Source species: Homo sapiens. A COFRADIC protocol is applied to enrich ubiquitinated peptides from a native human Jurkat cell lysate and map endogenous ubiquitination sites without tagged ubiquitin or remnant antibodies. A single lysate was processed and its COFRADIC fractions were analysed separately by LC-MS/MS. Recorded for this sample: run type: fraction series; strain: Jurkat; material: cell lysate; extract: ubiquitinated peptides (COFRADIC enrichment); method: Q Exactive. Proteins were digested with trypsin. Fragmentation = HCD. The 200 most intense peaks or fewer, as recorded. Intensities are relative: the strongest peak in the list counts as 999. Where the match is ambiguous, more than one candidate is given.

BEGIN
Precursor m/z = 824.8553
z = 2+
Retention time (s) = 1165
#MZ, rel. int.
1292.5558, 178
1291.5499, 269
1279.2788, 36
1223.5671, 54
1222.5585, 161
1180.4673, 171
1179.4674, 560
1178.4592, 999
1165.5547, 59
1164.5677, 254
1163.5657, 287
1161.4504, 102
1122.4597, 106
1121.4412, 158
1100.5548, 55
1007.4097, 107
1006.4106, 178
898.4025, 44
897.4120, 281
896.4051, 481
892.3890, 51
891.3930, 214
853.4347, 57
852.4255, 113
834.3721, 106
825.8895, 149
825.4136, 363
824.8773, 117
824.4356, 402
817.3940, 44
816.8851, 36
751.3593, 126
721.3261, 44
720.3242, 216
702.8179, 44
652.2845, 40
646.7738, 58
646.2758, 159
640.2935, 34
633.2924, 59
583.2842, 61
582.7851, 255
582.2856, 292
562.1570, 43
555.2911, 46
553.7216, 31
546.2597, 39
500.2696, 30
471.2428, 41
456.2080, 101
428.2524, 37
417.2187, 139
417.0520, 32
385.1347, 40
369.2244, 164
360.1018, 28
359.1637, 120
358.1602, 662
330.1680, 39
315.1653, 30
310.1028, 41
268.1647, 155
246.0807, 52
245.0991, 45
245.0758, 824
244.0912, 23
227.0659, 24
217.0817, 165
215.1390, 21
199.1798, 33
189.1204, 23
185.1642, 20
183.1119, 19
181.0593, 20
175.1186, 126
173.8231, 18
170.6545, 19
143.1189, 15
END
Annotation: 175.1186: y1, 417.2187: y3, 546.2597: y4, 633.2924: y5, 720.3242: y6, 834.3721: y7, 891.3930: y8, 1006.4106: y9, 1121.4412: y10, 1178.4592: y11, 1291.5499: y12, 646.2758: y12++, 702.8179: y13++, 245.0758: b2, 358.1602: b3, 471.2428: b4, 227.0659: b2-H2O, 217.0817: a2, 330.1680: a3, 244.0912: internal EN, 246.0807: b2 isotope, 359.1637: b3 isotope, 646.7738: y12++ isotope, 721.3261: y6 isotope, 892.3890: y8 isotope, 1007.4097: y9 isotope, 1179.4674: y11 isotope, 1180.4673: y11 2nd isotope, 1292.5558: y12 isotope
Candidates, best first:
* N[Deamidated]ELLGDDGNSSENQR 0.99
Elemental formula: C63H101N21O31
Matched intensity: 54%
Protein's organism: Homo sapiens
Neutral mass: 1647.696 Da
Residues the ladder does not order: N1-E2, N13-Q14